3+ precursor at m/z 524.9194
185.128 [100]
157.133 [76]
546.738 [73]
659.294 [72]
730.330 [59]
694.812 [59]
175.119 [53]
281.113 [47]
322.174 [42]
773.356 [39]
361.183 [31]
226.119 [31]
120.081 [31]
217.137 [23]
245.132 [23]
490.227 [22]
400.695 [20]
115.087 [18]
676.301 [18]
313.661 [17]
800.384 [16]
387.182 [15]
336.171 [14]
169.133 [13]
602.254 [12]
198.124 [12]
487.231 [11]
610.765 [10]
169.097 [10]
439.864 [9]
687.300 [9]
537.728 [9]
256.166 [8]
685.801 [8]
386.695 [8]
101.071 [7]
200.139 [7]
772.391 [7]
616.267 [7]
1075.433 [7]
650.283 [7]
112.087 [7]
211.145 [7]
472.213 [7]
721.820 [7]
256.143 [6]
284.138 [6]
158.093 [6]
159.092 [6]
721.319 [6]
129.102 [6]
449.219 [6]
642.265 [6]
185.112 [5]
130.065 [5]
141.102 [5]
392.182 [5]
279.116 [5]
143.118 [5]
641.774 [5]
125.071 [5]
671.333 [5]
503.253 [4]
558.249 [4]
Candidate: LAAPQPAEPWEGER with a sodium ion in place of a proton (+21.982 Da) (unlocalised) (prob. 90%)
Neutral mass: 1571.736 Da
Ion assignments:
175.119	y1 +R
361.183	y3 +GE
490.227	y4 +E
676.301	y5 +W
773.356	y6 +P
387.182	y6(2+)
546.738	y9(2+) +PAE[Cation:Na]
610.765	y10(2+) +Q
659.294	y11(2+) +P
439.864	y11(3+)
694.812	y12(2+) +A
730.330	y13(2+) +A
185.128	b2 +LA
256.166	b3 +A
800.384	b8
158.093	y1-NH3
472.213	y4-H2O
1075.433	y9-NH3
537.728	y9-H2O(2+)
602.254	y10-NH3(2+)
650.283	y11-H2O(2+)
685.801	y12-H2O(2+)
721.319	y13-H2O(2+)
721.820	y13-NH3(2+)
157.133	a2
772.391	a8
141.102	int AP-CO
169.097	int AP
198.124	int PQ-CO
226.119	int PQ
256.143	int PW-CO
284.138	int PW
101.071	imm. Q
112.087	imm. R-NH3
159.092	imm. W

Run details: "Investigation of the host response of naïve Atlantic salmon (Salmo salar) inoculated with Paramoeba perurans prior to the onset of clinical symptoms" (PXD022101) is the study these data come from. Sample source (organism): Salmo salar. Sample conditions: material: blood serum. The digestion used trypsin. How were the spectra acquired? On Q Exactive, using HCD.